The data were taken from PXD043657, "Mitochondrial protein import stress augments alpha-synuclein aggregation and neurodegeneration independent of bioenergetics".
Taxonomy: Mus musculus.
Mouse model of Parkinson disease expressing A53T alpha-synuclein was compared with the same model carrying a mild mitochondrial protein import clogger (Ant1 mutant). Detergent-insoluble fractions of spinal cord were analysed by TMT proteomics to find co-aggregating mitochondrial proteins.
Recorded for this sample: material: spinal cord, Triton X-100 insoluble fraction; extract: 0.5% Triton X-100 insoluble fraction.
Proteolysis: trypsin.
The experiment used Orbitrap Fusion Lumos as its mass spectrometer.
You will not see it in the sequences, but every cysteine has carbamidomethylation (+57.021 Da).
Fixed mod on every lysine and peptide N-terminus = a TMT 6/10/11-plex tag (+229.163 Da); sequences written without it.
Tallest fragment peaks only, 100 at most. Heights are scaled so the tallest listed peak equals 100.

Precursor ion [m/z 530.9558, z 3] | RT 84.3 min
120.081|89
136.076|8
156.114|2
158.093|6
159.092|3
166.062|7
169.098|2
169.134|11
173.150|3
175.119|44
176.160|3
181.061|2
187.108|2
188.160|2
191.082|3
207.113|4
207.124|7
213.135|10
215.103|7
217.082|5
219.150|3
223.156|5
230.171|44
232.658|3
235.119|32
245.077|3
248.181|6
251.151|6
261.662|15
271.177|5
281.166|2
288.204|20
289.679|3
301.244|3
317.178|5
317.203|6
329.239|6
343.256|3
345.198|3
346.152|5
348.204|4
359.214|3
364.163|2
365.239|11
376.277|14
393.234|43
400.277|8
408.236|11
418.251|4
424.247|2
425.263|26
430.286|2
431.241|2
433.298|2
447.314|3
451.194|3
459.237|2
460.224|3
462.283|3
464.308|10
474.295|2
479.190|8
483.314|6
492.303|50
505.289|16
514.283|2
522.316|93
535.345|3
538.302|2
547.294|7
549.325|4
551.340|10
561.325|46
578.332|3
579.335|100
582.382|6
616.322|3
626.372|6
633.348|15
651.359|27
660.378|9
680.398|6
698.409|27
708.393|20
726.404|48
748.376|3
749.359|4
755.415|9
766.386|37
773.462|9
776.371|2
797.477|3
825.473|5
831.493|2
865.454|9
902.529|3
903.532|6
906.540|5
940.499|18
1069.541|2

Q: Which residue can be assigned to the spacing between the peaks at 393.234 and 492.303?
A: Delta = 99.069; match: valine (V) (residue mass 99.068).

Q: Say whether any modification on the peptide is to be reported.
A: None to report.

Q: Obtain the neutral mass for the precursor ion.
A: Mass (neutral) 1589.846 Da, computed as (m/z − 1.00728) × 3.

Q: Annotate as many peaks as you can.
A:
120.081	imm. F
136.076	imm. Y
158.093	y_1-NH3
169.098	internal VS-H2O
175.119	y_1
187.108	internal VS
207.124	internal PH-CO
213.135	y_3^2
215.103	internal VD
217.082	internal DE-CO
223.156	internal HI-CO
230.171	intact tag
235.119	internal PH
245.077	internal DE
251.151	internal HI
261.662	y_4^2
271.177	y_2-NH3
288.204	y_2
317.178	y_5-H2O^2
346.152	internal EPH-H2O
348.204	internal PHI
364.163	internal EPH
365.239	a_1
393.234	b_1
408.236	y_3-NH3
425.263	y_3
464.308	a_2
474.295	b_2-H2O
479.190	internal DEPH
492.303	b_2
505.289	y_4-NH3
522.316	y_4
551.340	a_3
561.325	b_3-H2O
579.335	b_3
633.348	y_5-H2O
651.359	y_5
698.409	a_4
708.393	b_4-H2O
726.404	b_4
748.376	y_6-H2O
749.359	y_6-NH3
766.386	y_6
797.477	a_5
825.473	b_5
865.454	y_7
940.499	b_6
1069.541	b_7

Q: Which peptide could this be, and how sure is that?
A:
* YVSFVDEPHIR | 0.99

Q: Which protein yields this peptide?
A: P2X purinoceptor 7 (P2rx7, Q9Z1M0), residues 400 to 410.

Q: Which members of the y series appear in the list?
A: y1, y2, y3, y4, y5, y6 and y7.